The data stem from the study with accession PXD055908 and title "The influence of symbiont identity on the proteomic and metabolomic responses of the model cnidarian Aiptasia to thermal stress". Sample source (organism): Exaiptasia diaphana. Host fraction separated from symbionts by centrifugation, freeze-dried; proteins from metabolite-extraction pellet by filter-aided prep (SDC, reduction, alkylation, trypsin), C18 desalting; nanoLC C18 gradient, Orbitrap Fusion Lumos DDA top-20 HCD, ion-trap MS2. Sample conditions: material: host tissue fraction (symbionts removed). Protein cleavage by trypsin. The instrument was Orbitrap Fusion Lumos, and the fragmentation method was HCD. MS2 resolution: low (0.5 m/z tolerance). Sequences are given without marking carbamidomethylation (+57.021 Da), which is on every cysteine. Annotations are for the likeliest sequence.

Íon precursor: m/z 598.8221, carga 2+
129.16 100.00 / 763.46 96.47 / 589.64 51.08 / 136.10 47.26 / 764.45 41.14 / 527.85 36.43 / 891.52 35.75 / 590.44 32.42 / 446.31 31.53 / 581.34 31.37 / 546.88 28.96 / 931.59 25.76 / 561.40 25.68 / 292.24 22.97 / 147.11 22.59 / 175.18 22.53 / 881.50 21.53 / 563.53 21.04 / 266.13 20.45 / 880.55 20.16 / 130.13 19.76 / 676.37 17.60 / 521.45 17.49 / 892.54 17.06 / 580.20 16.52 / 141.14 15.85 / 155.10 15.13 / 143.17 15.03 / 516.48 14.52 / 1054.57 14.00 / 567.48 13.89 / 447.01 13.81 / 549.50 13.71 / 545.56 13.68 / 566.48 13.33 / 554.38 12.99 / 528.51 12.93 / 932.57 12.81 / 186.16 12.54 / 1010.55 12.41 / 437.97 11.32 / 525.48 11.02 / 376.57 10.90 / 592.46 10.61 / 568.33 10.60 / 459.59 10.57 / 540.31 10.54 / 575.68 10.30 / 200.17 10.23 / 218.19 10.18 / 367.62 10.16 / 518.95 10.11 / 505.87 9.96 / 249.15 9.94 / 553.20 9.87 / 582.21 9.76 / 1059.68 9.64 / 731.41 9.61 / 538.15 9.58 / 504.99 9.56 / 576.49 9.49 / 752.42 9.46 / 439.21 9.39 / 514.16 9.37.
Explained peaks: y(1)-H2O (129.16) | y(1) (147.11) | y(2)-H2O (200.17) | y(2) (218.19) | b(2)-NH3 (249.15) | b(2) (266.13) | y(5) (516.48) | b(5) (580.20) | prec-H2O^2+ (589.64) | y(7) (731.41) | b(7) (752.42) | b(8) (880.55) | y(9) (931.59) | y(9) isotope (932.57) | y(10) (1059.68)
Call: HQTVNTAQVAK - very high, 99%
PTMs: none
Monoisotopic mass: 1195.6309 Da
Intensity explained: 27%
Bond coverage: 9 of 10
Protein match: Beta-galactosidase (A0A913XJE0)
Taxon: Exaiptasia diaphana
Residues whose order the peaks leave open: T3-V4